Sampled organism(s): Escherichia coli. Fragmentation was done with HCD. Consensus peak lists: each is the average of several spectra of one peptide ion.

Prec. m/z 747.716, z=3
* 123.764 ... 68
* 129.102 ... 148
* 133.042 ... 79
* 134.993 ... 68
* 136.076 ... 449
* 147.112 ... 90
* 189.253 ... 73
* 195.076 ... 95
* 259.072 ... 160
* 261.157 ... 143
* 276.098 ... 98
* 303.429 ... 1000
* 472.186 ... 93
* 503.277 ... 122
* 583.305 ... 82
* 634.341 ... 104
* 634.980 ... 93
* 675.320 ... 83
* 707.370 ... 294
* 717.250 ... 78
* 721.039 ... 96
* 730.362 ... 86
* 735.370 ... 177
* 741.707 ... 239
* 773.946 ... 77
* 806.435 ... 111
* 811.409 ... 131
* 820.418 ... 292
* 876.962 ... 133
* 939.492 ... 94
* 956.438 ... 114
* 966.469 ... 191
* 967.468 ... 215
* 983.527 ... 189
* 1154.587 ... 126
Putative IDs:
1. QM(+15.99)VNLGISDINTKDLFNFR (0.99)
PTMs: oxidation on M2
Chemical formula: C98H157N27O31S
Calculated mass: 2240.1260 Da
Share of listed intensity explained: 43%
Species: Escherichia coli
Order not shown by the fragments: Q1-M2, V3-N4, G6-I7, S8-D9, N11-T12, D14-L15, F16-R19
Assigned peaks:
ion	m/z
b2-NH3	259.072
int. LF	261.157
b2	276.098
b4-NH3	472.186
y4	583.305
y10 2+	634.341
b13-NH3 2+	707.370
y12 2+	735.370
precursor-H2O 3+	741.707
y6	811.409
y14 2+	820.418
y15 2+	876.962
y7	939.492
b9-H2O	956.438
y17 2+	983.527
y9	1154.587